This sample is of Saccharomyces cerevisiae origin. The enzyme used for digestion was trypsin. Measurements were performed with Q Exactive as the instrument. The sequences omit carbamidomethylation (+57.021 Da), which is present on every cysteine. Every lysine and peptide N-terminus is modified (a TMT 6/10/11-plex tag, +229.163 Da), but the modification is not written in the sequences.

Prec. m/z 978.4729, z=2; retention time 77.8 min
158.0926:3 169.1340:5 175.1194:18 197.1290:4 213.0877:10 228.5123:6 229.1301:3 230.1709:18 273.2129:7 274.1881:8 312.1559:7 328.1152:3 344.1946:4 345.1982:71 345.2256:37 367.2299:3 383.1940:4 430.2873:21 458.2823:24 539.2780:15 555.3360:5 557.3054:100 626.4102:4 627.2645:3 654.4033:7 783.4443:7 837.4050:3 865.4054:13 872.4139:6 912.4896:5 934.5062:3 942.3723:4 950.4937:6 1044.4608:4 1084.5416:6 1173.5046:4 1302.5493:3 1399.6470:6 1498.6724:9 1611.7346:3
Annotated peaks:
ion	m/z
y1	175.1194
y3	345.2256
y5	557.3054
y8	872.4139
y10	1044.4608
y11	1173.5046
y12	1302.5493
y14	1498.6724
b1	345.1982
b2	458.2823
b3	555.3360
b4	654.4033
b5	783.4443
b6	912.4896
b8	1084.5416
b11	1399.6470
b13	1611.7346
y1-NH3	158.0926
y2-NH3	229.1301
a2	430.2873
a4	626.4102
internal PV-CO	169.1340
internal PV	197.1290
internal DP	213.0877
internal PDV	312.1559
internal DPD	328.1152
internal PDVA	383.1940
internal PVEEGD	627.2645
whole tag	230.1709
Putative peptide: DIPVEEGDEADPDVAR
Confidence: 99%
Next best: n/a
Molecular formula: C79[13C]4H131N20[15N]O33
Calculated mass: 1954.9323 Da
Precursor error: -0.5 ppm
Intensity explained: 85%
Bonds covered: 10 of 15
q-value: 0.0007
Source protein: Periodic tryptophan protein 1 (PWP1, P21304)
Location: 174-189
Organism: Saccharomyces cerevisiae
Measured neutral mass: 1954.931 Da